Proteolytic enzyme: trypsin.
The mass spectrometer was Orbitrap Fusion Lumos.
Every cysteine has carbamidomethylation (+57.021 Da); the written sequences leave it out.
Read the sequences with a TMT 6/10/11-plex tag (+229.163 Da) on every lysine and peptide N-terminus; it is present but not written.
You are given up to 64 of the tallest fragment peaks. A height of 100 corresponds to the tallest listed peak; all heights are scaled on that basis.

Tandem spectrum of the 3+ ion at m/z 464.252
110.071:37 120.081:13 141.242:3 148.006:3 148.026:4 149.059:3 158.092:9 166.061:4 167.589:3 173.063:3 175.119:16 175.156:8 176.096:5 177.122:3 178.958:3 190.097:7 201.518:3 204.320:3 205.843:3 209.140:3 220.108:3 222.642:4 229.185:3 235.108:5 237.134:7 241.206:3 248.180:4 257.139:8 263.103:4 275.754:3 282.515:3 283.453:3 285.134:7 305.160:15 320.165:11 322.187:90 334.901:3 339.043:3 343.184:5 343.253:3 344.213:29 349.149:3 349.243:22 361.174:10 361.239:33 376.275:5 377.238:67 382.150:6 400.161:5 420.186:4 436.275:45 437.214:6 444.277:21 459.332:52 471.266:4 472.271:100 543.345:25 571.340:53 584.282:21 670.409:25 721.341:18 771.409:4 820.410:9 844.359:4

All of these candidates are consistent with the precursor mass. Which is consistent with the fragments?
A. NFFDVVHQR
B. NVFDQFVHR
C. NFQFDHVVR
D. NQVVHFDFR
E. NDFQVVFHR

Option D. The b and y ions that match come to 2 for A, 2 for B, 2 for C, 11 for D and 2 for E.

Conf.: firm
Marked peaks: 175.119 = y1; 322.187 = y2; 437.214 = y3; 584.282 = y4; 721.341 = y5; 361.174 = y5++; 820.410 = y6; 344.213 = b1; 472.271 = b2; 571.340 = b3; 670.409 = b4; 158.092 = y1-NH3; 305.160 = y2-NH3; 420.186 = y3-NH3; 444.277 = a2; 543.345 = a3; 209.140 = internal-VH-CO; 235.108 = internal-FD-CO; 237.134 = internal-VH; 257.139 = internal-HF-CO; 263.103 = internal-FD; 285.134 = internal-HF; 400.161 = internal-HFD; 110.071 = H immonium; 120.081 = F immonium